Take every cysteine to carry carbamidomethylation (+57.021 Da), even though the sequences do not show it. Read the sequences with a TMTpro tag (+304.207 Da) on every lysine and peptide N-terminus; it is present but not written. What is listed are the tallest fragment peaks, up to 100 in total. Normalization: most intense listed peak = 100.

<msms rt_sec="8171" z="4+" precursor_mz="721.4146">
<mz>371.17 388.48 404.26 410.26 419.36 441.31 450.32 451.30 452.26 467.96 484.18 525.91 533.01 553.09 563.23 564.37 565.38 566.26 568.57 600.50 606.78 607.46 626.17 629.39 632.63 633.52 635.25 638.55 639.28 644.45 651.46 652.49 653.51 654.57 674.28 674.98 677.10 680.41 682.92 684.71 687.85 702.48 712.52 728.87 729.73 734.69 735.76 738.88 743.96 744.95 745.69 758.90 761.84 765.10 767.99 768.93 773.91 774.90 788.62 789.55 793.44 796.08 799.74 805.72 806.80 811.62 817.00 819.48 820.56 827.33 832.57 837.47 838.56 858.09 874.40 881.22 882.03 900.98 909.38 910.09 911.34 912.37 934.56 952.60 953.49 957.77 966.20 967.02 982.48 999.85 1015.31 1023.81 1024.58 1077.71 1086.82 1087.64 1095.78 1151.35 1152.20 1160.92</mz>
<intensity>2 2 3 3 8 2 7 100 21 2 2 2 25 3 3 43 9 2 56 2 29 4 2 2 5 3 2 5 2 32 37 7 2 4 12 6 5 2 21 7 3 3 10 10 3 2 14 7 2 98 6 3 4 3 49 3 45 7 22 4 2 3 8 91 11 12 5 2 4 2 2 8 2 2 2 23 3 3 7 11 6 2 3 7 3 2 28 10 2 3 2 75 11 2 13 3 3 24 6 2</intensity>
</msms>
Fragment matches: b1 404.26 | y4^2 419.36 | y1 451.30 | y1 M+1 452.26 | b4^2 533.01 | y2 564.37 | y2 M+1 565.38 | b5^2 568.57 | y3 651.46 | y3 M+1 652.49 | b7^2 674.28 | b9^2 788.62 | y4-H2O 819.48 | y4 837.47 | y4 M+1 838.56 | b11^2 881.22 | y5-H2O 934.56 | y5 952.60 | y5 M+1 953.49 | b13^2 966.20 | b14^2 1023.81 | b16-H2O^2 1151.35
Putative peptide: VDIKAPDVEGQGLDWSLK [very high, 99%]
Explained intensity: 43%
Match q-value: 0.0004
Source protein: Neuroblast differentiation-associated protein AHNAK (AHNAK, Q09666)
Protein's organism: Homo sapiens
Measured neutral mass: 2881.629 Da
Order taken from the database: D2-K4, P6-D7, V8-E9, G10-Q11, G12-L13

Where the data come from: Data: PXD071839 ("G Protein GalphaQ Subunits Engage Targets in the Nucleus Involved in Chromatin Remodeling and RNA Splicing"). The sample comes from Homo sapiens. Conditions of this sample: strain: HEK293A; material: cells; extract: streptavidin pulldown of biotinylated proteins; multiplexed conditions: Galphaq(Q209L)-TurboID, Galphaq(wild type)-TurboID, TurboID-CaaX control. The digest was prepared with trypsin. Acquired on Orbitrap Fusion with CID. Fragment masses are of low resolution, good to about 0.5 m/z.